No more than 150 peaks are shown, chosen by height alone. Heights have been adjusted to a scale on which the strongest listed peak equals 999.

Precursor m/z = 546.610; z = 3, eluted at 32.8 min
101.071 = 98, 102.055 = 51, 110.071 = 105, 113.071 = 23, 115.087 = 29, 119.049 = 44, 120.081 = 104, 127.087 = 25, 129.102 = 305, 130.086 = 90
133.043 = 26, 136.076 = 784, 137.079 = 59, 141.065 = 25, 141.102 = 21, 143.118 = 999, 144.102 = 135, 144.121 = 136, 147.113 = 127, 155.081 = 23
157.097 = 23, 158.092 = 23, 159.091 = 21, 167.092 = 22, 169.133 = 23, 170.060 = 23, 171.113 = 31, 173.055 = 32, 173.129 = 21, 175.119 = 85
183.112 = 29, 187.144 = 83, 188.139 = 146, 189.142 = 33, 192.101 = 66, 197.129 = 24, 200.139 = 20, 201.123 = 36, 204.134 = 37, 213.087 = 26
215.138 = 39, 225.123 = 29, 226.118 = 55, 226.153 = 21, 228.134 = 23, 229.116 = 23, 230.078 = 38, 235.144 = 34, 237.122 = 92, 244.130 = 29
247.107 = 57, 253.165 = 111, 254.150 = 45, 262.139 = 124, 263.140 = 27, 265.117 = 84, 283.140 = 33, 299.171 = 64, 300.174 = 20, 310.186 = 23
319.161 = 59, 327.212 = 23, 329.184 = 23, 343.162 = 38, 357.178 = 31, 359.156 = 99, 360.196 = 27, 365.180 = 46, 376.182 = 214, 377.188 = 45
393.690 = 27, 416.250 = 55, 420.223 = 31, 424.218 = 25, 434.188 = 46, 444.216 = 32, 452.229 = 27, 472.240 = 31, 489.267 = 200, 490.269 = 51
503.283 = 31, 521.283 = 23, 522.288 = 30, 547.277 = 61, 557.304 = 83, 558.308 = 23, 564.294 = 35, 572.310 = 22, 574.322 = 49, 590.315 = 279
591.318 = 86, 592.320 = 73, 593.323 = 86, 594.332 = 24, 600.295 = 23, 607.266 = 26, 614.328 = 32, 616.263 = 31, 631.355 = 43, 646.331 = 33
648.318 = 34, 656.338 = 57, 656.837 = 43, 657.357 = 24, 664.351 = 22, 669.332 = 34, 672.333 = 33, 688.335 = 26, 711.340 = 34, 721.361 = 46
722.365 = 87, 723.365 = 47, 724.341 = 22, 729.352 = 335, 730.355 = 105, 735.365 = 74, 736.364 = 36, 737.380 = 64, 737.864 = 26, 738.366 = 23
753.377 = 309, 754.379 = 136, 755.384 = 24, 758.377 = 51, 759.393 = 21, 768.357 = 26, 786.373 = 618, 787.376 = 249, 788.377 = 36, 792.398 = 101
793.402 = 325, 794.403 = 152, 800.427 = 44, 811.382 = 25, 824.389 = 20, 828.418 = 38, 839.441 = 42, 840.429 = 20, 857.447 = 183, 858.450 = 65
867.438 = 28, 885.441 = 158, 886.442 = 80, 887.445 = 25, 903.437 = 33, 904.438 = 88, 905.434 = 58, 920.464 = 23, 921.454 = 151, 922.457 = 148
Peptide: LRTE(+57.02)GDGVYTLNDK
Assignment confidence: 40%
Lower-ranked matches: (+57.02)-LRTEGDGVYTLNDK [35%]; LRTEGD(+57.02)GVYTLNDK [5%]
Assigned peaks, taking the likeliest candidate:
127.087 → b2-17^2+
129.102 → y1-18
130.086 → y1-17
136.076 → immonium Y
137.079 → immonium Y isotope
147.113 → y1
157.097 → internal GV
173.055 → internal GD
187.144 → internal TL-28
197.129 → internal TL-18
200.139 → internal LN-28
215.138 → internal TL
228.134 → internal LN
230.078 → internal ND
235.144 → internal VY-28
237.122 → internal YT-28
244.130 → y2-18
247.107 → internal YT-18
253.165 → b2-17
262.139 → y2
263.140 → internal VY
265.117 → internal YT
329.184 → internal TLN
343.162 → internal LND
359.156 → y3-17
365.180 → b6^2+
376.182 → y3
377.188 → y3 isotope
393.690 → b7^2+
472.240 → y4-17
489.267 → y4
490.269 → y4 isotope
557.304 → b4
558.308 → b4 isotope
590.315 → y5
591.318 → y5 isotope
614.328 → b5
711.340 → b6-18
729.352 → b6
730.355 → b6 isotope
735.365 → y6-18
736.364 → y6-18 isotope
753.377 → y6
754.379 → y6 isotope
755.384 → y6 2nd isotope
758.377 → a7
768.357 → b7-18
786.373 → b7
787.376 → b7 isotope
788.377 → b7 2nd isotope
857.447 → a8
858.450 → a8 isotope
867.438 → b8-18
885.441 → b8
886.442 → b8 isotope
887.445 → b8 2nd isotope

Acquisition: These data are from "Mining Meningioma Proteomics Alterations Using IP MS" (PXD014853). The sample derives from Homo sapiens. Sample details: material: brain tumor tissue lysate; treatment: immunoprecipitation with anti-ANXA2 antibody; extract: ANXA2 immunoprecipitate, SDS-PAGE separated. enzyme=trypsin. Measured on Q Exactive (HCD).